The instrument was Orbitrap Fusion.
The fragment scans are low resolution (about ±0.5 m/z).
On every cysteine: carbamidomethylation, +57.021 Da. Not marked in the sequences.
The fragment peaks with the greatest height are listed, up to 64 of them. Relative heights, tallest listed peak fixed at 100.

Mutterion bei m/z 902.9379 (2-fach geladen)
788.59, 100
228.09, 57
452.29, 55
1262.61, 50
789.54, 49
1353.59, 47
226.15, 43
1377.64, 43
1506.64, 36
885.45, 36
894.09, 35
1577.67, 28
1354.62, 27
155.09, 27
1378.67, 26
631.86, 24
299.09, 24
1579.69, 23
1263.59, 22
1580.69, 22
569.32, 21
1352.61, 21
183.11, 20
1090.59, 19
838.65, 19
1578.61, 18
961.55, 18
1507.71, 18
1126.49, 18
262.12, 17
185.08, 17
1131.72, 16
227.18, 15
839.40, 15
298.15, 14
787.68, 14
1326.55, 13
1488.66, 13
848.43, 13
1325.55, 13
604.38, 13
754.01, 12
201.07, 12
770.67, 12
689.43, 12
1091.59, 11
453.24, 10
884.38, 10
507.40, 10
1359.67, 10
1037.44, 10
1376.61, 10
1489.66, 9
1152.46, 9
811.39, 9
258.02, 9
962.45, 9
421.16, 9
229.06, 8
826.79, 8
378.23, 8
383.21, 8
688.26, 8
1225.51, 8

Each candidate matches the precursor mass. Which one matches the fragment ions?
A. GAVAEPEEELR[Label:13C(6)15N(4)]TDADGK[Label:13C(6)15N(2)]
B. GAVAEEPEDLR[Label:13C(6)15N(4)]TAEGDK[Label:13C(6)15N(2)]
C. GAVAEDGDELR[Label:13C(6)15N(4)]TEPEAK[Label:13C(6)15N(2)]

Candidate C. Totals of matched b and y ions: 10 for A, 10 for B and 19 for C.

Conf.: 0.99
Interpreted peaks: y1 155.09, y2 226.15, b3 228.09, b4 299.09, y4 452.29, y4+i 453.24, y11^2 631.86, y12^2 689.43, y13^2 754.01, y7 848.43, precursor-H2O^2 894.09, y8 961.55, y8+i 962.45, y9 1090.59, y9+i 1091.59, y11 1262.61, y11+i 1263.59, a13 1325.55, b13 1353.59, b13+i 1354.62, y12-H2O 1359.67, y12 1377.64, y12+i 1378.67, y13-H2O 1488.66, y13 1506.64, y13+i 1507.71, y14 1577.67, y14+i 1578.61, b15 1579.69, b15+i 1580.69